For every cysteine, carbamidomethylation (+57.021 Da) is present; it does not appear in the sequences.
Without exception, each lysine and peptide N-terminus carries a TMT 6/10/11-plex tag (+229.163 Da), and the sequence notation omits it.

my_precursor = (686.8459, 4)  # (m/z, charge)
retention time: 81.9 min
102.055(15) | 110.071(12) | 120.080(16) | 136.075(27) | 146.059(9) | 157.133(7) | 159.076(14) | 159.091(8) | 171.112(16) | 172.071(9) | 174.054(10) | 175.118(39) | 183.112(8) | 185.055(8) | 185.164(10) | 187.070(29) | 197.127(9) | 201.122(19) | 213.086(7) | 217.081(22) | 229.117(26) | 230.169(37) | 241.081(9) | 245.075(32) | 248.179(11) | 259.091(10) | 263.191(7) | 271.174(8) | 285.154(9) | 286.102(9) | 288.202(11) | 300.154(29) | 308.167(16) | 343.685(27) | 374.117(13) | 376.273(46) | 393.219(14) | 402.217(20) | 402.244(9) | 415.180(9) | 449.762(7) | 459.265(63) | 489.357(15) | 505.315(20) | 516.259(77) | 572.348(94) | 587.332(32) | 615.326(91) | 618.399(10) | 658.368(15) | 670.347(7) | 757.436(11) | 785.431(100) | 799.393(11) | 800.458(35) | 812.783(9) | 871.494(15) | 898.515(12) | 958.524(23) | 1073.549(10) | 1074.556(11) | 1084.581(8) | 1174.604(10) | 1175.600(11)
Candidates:
1. GDNVAVIGEIDEETDSALDLGNIR	0.99
Modified residues: only the fixed ones
Chemical formula: C112[13C]4H191N30[15N]O45
From protein: U6 snRNA-associated Sm-like protein LSm8 (Lsm8, Q6ZWM4)
Position in protein: 64-87
Taxon: Mus musculus
Order not fixed by the main ion series: G1-D2, A5-V6, G8-E9, I10-E13, L18-D19
Fragment matches: 785.431 [b6]; 572.348 [y5]; 615.326 [b4]; 516.259 [b3]; 459.265 [y4]; 175.118 [y1]; 230.169 [tag ion]; 800.458 [y7]; 587.332 [a4]; 245.075 [int(DE)]; 300.154 [int(IGE)]; 187.070 [int(GE)]; 229.117 [int(ID)]; 958.524 [y9]; 217.081 [int(TD)]; 402.217 [b2]; 201.122 [int(ID-CO)]; 171.112 [int(VA)]; 871.494 [y8]; 102.055 [immonium E]; 159.076 [int(SA)]; 374.117 [int(DEE)]; 898.515 [b7]; 1175.600 [y11 isotope]; 757.436 [a6]; 1074.556 [y10 isotope]; 288.202 [y2]; 1073.549 [y10]; 1174.604 [y11]; 259.091 [int(EE)]; 172.071 [int(GN)]; 285.154 [int(NVA)]; 402.244 [y3]; 241.081 [int(EE-H2O)]; 415.180 [int(GEID)]; 271.174 [y2-NH3]; 1084.581 [b9]; 670.347 [y6-NH3]

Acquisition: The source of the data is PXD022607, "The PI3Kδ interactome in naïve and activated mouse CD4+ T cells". Sample: Mus musculus. Recorded for this sample: material: CD4+ T cell blasts; extract: streptavidin affinity purification; mixed: p110δ-AviTag vs control pull-down, unstimulated vs TCR-stimulated. Digestion enzyme: trypsin. MS/MS on Q Exactive Plus, fragmentation by HCD.